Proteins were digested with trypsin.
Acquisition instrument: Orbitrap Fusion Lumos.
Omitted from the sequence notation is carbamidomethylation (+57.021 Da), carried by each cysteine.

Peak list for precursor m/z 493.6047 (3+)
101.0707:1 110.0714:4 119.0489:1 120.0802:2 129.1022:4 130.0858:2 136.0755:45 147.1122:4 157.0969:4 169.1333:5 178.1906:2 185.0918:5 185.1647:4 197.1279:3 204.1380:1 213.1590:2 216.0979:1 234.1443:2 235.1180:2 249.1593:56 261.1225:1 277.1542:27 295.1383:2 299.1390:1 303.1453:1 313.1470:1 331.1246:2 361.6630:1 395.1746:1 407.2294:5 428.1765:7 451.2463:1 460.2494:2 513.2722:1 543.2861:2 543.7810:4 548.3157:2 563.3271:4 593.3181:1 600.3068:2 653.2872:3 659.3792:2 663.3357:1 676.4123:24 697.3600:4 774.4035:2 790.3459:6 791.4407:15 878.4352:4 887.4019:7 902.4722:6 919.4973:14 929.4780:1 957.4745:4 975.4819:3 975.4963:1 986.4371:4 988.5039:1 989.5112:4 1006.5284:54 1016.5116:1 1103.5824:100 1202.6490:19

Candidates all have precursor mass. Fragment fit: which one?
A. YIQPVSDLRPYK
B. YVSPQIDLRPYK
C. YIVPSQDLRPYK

Answer: C

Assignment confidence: very high, 99%
Peak labels: y9 = 1103.5824 | a2 = 249.1593 | y8 = 1006.5284 | imm. Y = 136.0755 | b2 = 277.1542 | y5 = 676.4123 | y10 = 1202.6490 | y6 = 791.4407 | y7 = 919.4973 | internal-PSQD = 428.1765 | y7-NH3 = 902.4722 | internal-PS = 185.0918 | y3 = 407.2294 | internal-VP-CO = 169.1333 | internal-PS-CO = 157.0969 | internal-PSQDLR = 697.3600 | internal-IV-CO = 185.1647 | y4 = 563.3271 | y1 = 147.1122 | y9-NH3²⁺ = 543.7810 | y1-H2O = 129.1022 | y8-NH3 = 989.5112 | internal-VP = 197.1279 | y1-NH3 = 130.0858 | internal-PSQ-H2O = 295.1383 | y7²⁺ = 460.2494 | internal-IV = 213.1590 | y5-NH3 = 659.3792 | y9-H2O²⁺ = 543.2861 | internal-SQD = 331.1246 | y10-NH3²⁺ = 593.3181 | internal-PY = 261.1225 | imm. Q = 101.0707 | internal-PSQ = 313.1470 | y7-H2O²⁺ = 451.2463 | internal-SQ = 216.0979